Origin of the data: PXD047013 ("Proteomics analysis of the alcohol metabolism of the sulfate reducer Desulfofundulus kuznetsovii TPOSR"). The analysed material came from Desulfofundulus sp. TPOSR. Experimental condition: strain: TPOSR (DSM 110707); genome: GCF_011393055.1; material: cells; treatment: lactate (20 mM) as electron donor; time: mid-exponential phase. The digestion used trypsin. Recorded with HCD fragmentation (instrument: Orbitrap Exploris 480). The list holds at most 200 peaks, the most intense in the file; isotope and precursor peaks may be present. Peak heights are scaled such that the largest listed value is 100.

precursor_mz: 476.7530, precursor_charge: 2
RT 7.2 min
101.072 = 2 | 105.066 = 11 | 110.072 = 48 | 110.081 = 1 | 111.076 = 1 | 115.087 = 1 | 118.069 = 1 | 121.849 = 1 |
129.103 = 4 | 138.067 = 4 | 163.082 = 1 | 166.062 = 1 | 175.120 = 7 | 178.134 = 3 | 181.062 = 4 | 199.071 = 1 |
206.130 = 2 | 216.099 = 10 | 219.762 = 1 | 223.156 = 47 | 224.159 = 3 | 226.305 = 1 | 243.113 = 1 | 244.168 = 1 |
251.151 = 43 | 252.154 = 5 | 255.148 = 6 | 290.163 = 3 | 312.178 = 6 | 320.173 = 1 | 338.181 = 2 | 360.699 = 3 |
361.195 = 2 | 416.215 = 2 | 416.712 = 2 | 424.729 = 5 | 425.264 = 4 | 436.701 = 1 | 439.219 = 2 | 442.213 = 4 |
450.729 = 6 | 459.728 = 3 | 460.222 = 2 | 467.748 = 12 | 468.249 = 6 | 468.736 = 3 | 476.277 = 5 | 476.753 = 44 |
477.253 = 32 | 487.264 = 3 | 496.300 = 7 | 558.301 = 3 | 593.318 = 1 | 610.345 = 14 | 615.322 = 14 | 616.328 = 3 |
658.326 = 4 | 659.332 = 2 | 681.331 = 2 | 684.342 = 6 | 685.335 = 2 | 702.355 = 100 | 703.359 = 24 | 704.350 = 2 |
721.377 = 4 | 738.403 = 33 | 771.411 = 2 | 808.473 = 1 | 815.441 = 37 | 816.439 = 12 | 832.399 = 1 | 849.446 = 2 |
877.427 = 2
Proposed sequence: HLSGAGGTPR [very high, 99%]
Chemical formula: C39H65N15O13
Error: +3.0 ppm
Explained intensity: 74%
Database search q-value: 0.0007
Protein match: Orotate phosphoribosyltransferase (pyrE, A0A1M6BSU9)
Neutral mass: 951.491 Da
Annotation: 110.072 is imm. H; 111.076 is imm. H+i; 175.120 is y_1; 216.099 is int. SGA; 223.156 is a_2; 224.159 is a_2+i; 251.151 is b_2; 252.154 is b_2+i; 255.148 is y_2-NH3; 320.173 is b_3-H2O; 338.181 is b_3; 467.748 is prec-H2O²⁺; 468.249 is prec-H2O²⁺+i; 476.753 is prec²⁺; 477.253 is prec²⁺+i; 487.264 is y_5; 558.301 is y_6; 615.322 is y_7; 616.328 is y_7+i; 681.331 is b_8; 684.342 is y_8-H2O; 685.335 is y_8-NH3; 702.355 is y_8; 703.359 is y_8+i; 815.441 is y_9; 816.439 is y_9+i